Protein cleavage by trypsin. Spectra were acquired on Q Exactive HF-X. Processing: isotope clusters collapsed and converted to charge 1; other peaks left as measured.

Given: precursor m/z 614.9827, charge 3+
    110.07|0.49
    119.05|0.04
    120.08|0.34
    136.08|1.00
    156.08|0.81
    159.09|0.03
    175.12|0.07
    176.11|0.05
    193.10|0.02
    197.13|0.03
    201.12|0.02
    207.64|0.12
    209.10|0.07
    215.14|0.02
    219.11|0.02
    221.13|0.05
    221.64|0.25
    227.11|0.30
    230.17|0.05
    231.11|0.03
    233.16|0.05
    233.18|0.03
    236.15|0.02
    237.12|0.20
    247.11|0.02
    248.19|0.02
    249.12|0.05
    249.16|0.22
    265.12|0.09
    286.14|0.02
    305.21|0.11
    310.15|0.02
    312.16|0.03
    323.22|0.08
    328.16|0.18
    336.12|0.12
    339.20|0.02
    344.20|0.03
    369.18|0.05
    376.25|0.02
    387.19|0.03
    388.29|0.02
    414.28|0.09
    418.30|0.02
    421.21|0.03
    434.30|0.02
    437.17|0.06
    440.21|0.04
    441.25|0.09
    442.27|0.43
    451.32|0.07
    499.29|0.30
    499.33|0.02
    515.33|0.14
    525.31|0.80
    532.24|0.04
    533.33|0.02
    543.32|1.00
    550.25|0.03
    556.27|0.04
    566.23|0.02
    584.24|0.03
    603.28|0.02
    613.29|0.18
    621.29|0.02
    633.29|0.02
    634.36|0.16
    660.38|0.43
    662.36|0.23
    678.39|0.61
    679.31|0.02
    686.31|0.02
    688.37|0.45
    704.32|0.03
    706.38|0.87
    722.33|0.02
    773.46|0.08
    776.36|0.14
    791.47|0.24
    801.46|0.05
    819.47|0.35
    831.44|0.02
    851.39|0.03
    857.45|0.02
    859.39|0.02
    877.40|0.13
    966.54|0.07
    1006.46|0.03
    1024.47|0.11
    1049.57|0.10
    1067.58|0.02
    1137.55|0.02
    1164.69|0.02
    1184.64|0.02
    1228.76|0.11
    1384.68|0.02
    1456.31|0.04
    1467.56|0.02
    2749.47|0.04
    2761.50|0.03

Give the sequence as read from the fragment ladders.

A neutral mass of 1841.926 Da follows from the precursor at m/z 614.9827 with charge 3+.

y fragments, read from the C-terminus, starting with one water and one proton (19.018):
y1 156.08: +137.06 = H
y2 227.11: +71.03 = A
y3 328.16: +101.05 = T
y4 441.25: +113.09 = L/I
y5 556.27: +115.02 = D
y6 613.29: +57.02 = G
y7 776.36: +163.07 = Y
y8 877.40: +101.04 = T
y9 1024.47: +147.07 = F
y10 1137.55: +113.08 = L/I
End of the y ladder to MH+: 705.38 = a gap of unknown composition

Take a proton (1.007) as the start and read the b series from the N-terminus:
b1 442.27: +441.26 = H with the terminal +304.21
b2 543.32: +101.05 = T
b3 706.38: +163.06 = Y
b4 819.47: +113.09 = L/I
b5 966.54: +147.07 = F
b6 1067.58: +101.04 = T

Sequence matched: (+304.21)-HTYIFTYGDLTAH (theoretical mass 1841.927 Da). The masses do not tell L from I, so that choice is not read from the ladders.

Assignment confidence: 0.99
Annotated peaks: y(1)+ (156.08) | y(2)+ (227.11) | y(3)+ (328.16) | y(4)+ (441.25) | y(4)++ (221.13) | y(5)+ (556.27) | y(6)+ (613.29) | y(7)+ (776.36) | y(8)+ (877.40) | y(9)+ (1024.47) | y(10)+ (1137.55) | b(1)+ (442.27) | b(1)++ (221.64) | b(2)+ (543.32) | b(3)+ (706.38) | b(4)+ (819.47) | b(5)+ (966.54) | b(6)+ (1067.58) | y(2)-H2O+ (209.10) | y(3)-H2O+ (310.15) | y(8)-H2O+ (859.39) | y(9)-H2O+ (1006.46) | b(2)-H2O+ (525.31) | b(3)-H2O+ (688.37) | b(4)-H2O+ (801.46) | b(6)-H2O+ (1049.57) | b(9)-H2O+ (1384.68) | a(1)+ (414.28) | a(2)+ (515.33) | a(3)+ (678.39) | a(4)+ (791.47) | internal LT-H2O (197.13) | internal LT (215.14) | internal FT-H2O (231.11) | internal TY-CO (237.12) | internal TY-H2O (247.11) | internal FT (249.12) | internal TY (265.12) | internal GDL (286.14) | internal YGD (336.12) | internal GDLT (387.19) | internal TYGD (437.17) | H immonium (110.07) | F immonium (120.08) | Y immonium (136.08) | tag ion (305.21)